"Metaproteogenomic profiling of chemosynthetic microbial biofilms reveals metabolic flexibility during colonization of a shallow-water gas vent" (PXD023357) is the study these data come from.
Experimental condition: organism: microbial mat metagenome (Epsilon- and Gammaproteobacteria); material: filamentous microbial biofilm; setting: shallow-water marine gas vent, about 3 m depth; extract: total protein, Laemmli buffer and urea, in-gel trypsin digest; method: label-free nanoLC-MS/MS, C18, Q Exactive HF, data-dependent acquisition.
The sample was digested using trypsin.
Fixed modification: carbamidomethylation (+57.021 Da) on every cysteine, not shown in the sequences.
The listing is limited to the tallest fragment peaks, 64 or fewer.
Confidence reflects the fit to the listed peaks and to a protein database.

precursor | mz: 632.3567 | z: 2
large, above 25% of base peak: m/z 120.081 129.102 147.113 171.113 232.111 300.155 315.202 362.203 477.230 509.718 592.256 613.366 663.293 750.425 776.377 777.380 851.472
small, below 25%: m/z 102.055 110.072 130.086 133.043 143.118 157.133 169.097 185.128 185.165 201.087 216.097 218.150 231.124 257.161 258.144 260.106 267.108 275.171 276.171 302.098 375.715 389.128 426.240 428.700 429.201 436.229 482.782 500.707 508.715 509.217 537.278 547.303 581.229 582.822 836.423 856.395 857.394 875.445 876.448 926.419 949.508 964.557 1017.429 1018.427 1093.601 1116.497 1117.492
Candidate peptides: {"VAEITHGQIPAK": 0.99}
Mods: none
Molecular formula: C56H94N16O17
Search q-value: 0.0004
Precursor neutral mass: 1262.699 Da
Order not fixed by the main ion series: G7-Q8
Fragment ions: y1 = 147.113 | y2 = 218.150 | y3 = 315.202 | y6 = 613.366 | y7 = 750.425 | y7++ = 375.715 | y8 = 851.472 | y8++ = 426.240 | y9 = 964.557 | y9++ = 482.782 | y10 = 1093.601 | y10++ = 547.303 | y11++ = 582.822 | b2 = 171.113 | b3 = 300.155 | b8 = 836.423 | b9 = 949.508 | y1-H2O = 129.102 | y1-NH3 = 130.086 | a2 = 143.118 | internal HGQI = 436.229 | immonium E = 102.055 | immonium H = 110.072